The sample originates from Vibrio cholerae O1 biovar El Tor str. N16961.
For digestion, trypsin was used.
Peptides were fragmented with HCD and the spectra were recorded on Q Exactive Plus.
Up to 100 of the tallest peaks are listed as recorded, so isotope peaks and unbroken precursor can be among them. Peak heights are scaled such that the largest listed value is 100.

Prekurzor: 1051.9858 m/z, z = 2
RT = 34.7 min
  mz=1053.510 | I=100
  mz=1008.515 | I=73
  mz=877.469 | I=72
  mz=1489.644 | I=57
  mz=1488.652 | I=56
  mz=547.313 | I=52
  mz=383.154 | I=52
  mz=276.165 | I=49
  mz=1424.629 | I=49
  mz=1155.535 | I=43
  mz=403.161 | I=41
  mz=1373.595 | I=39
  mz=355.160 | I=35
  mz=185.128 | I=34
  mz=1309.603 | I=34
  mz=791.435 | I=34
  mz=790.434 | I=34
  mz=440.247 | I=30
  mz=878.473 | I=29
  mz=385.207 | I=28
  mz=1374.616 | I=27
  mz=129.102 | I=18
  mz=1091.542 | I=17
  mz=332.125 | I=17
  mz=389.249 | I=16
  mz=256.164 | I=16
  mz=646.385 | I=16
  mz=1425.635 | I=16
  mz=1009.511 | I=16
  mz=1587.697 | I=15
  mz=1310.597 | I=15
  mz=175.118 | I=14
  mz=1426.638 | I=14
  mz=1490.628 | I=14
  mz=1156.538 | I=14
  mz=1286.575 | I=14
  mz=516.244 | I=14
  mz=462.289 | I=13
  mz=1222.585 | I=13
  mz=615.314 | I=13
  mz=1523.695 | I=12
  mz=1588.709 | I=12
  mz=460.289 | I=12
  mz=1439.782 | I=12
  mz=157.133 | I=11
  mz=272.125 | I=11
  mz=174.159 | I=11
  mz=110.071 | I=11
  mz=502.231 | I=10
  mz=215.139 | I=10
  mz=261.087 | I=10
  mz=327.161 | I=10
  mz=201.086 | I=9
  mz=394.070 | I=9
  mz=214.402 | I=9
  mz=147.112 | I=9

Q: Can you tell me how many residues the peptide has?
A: 20 residues in total.

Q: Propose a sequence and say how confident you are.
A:
#1 IAAEMVDSMM[Oxidation]MSGSVSAITR (0.90)

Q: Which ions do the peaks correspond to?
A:
  157.133 a2
  175.118 y1
  185.128 b2
  201.086 internal AE
  215.139 internal IT
  256.164 b3
  261.087 internal EM
  272.125 internal AAE
  276.165 y2
  332.125 internal AEM
  385.207 b4
  389.249 y3
  403.161 internal AAEM
  460.289 y4
  516.244 b5
  547.313 y5
  615.314 b6
  646.385 y6
  790.434 y8
  791.435 y8+i
  877.469 y9
  878.473 y9+i
  1008.515 y10
  1009.511 y10+i
  1091.542 y11-CH4SO
  1155.535 y11
  1156.538 y11+i
  1222.585 y12-CH4SO
  1286.575 y12
  1373.595 y13
  1488.652 y14
  1489.644 y14+i
  1587.697 y15
  1588.709 y15+i

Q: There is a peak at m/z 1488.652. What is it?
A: At m/z 1488.652: y14, corresponding to the last 14 residues (DSMMMSGSVSAITR), charge 1+.

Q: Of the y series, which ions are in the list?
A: y1, y2, y3, y4, y5, y6, y8, y9, y10, y11, y12, y13, y14 and y15.